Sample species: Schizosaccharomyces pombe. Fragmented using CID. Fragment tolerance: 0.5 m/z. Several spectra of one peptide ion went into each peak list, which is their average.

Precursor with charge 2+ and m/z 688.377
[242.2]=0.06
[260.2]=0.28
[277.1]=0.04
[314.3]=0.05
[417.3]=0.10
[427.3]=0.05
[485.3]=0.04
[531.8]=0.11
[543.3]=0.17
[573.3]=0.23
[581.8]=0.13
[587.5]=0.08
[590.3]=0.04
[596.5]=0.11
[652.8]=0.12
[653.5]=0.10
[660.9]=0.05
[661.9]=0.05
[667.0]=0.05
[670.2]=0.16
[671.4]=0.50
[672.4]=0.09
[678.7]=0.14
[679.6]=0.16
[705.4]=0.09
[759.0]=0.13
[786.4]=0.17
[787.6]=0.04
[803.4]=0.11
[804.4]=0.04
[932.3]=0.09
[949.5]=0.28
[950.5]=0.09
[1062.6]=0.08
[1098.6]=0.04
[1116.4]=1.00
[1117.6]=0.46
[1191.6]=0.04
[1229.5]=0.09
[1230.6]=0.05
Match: ALELYDKPADIK
Confidence: very strong, 99%
Formula: C63H102N14O20; Bond coverage: 9 of 11; Protein: Probable clathrin heavy chain (chc1, Q10161); Protein's organism: Schizosaccharomyces pombe; Order not shown by the fragments: P8-D10
Peak assignments:
260.2 → y2
543.3 → y5
671.4 → y6
786.4 → y7
949.5 → y8
1062.6 → y9
531.8 → y9^2
1191.6 → y10
596.5 → y10^2
652.8 → y11^2
314.3 → b3
427.3 → b4
590.3 → b5
705.4 → b6
417.3 → b7^2
1116.4 → b10
1229.5 → b11
242.2 → y2-H2O
587.5 → y10-H2O^2
573.3 → b5-NH3
1098.6 → b10-H2O
679.6 → prec-H2O^2
672.4 → y6 isotope
787.6 → y7 isotope
950.5 → y8 isotope
1117.6 → b10 isotope
1230.6 → b11 isotope